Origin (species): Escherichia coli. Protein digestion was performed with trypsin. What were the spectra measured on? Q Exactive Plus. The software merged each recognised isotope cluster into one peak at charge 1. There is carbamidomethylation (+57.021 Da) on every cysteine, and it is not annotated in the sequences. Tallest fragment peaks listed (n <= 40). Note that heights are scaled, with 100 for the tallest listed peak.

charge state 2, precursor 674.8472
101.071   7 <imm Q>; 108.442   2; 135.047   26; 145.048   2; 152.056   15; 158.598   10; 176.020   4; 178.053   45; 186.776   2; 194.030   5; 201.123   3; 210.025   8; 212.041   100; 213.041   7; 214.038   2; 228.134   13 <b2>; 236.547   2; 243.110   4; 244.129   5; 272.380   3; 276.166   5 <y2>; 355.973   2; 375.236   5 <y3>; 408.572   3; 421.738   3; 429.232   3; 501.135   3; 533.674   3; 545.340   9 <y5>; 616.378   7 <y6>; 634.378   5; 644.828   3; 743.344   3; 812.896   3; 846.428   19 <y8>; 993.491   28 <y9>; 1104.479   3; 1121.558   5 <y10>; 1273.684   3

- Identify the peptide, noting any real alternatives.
  LNQFDDAGIVTR
ID confidence: firm

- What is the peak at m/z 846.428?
  m/z 846.428 is due to y8, that is, the last 8 residues (DDAGIVTR), charge 1+.

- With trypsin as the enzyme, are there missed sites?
  No.

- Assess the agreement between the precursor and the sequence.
  The theoretical value, m/z 674.8464, yields a relative error of +1.2 ppm.

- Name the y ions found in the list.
  y2, y3, y5, y6, y8, y9 and y10.